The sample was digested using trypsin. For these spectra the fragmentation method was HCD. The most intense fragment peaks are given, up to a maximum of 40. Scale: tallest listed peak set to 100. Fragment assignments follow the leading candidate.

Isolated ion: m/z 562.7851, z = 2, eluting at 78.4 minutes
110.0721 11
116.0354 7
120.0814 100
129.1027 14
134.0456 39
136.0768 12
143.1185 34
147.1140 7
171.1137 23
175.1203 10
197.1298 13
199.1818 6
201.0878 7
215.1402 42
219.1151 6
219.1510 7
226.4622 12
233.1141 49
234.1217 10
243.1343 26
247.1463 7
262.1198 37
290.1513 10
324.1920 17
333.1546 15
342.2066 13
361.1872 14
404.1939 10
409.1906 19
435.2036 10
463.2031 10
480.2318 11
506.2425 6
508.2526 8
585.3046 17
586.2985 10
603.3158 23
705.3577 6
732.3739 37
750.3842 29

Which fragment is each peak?
116.04 y1-H2O+, 120.08 F immonium, 134.05 y1+, 143.12 internal-AV-CO, 171.11 internal-AV, 215.14 a2+, 219.12 internal-FA, 219.15 internal-VF-CO, 233.11 y2+, 243.13 b2+, 247.15 internal-VF, 262.12 internal-FN, 290.15 internal-FAA, 324.19 b3-H2O+, 333.15 internal-NFA, 342.21 b3+, 361.19 internal-VFN, 404.19 internal-NFAA, 409.19 internal-FNF, 585.30 b5-H2O+, 603.32 b5+, 732.37 b6-H2O+, 750.38 b6+

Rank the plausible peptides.
EIVFNFAAVD, probability 0.99